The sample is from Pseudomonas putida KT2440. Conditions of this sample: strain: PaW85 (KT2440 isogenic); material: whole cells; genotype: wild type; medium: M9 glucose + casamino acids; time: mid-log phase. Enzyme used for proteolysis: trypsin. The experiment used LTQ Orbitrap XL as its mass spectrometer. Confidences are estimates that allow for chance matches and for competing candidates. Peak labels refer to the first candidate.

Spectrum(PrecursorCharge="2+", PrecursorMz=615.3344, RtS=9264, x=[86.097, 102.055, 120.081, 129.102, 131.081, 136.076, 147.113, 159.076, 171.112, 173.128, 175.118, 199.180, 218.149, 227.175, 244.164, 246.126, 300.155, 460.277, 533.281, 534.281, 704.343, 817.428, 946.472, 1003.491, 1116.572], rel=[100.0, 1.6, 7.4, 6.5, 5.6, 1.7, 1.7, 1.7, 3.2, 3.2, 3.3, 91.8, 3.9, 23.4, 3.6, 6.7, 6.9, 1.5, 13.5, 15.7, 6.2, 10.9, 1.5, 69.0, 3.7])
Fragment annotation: y1 at 147.113, y2 at 218.149, y4 at 460.277, y6 at 704.343, y7 at 817.428, y8 at 946.472, y9 at 1003.491, y10 at 1116.572, b2 at 227.175, y1-H2O at 129.102, a2 at 199.180, LG internal at 171.112, LGE internal at 300.155, imm L/I at 86.097, imm E at 102.055
Best candidate: LLGELDELEAK
Match confidence: 99%
Formula: C54H92N12O20; Monoisotopic mass: 1228.6551 Da; Matched intensity: 84%; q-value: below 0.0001; Protein's organism: Pseudomonas putida; Precursor neutral mass: 1228.654 Da